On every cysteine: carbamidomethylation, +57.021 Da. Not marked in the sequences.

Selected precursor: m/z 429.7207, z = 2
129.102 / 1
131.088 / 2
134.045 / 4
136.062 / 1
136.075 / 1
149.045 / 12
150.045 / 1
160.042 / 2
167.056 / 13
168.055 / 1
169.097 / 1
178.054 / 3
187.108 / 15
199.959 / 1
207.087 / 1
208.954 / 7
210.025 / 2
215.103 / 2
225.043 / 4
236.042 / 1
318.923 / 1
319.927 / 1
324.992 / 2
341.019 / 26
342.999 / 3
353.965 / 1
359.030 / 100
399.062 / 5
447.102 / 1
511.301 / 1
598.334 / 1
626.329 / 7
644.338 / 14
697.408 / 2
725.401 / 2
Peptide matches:
  DVSRPAVD - very weak
Peak identities: {"y1": 134.045, "a2": 187.108, "b2": 215.103, "a6": 598.334, "b6": 626.329, "y6": 644.338, "b7": 725.401}

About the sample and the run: Taxonomy: Homo sapiens. Digested with trypsin. Acquisition was done on Orbitrap Exploris 480.